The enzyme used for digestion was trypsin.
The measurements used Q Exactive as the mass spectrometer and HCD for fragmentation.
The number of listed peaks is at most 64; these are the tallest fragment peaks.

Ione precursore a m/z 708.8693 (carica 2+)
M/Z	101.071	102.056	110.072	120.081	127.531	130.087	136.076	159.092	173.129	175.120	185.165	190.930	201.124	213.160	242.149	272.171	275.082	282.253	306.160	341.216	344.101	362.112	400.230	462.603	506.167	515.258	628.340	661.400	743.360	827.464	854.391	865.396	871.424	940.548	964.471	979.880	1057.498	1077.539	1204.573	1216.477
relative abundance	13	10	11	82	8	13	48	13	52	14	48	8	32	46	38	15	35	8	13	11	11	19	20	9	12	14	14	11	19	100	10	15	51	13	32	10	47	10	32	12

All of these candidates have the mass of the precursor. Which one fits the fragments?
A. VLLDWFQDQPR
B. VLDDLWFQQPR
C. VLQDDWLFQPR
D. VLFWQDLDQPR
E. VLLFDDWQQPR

Answer: D

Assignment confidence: 0.99
Fragment matches:
* 101.071 = immonium Q
* 120.081 = immonium F
* 159.092 = immonium W
* 175.120 = y1
* 185.165 = a2
* 213.160 = b2
* 272.171 = y2
* 306.160 = y5-NH3^2
* 400.230 = y3
* 515.258 = y4
* 628.340 = y5
* 743.360 = y6
* 854.391 = y7-NH3
* 871.424 = y7
* 1057.498 = y8
* 1204.573 = y9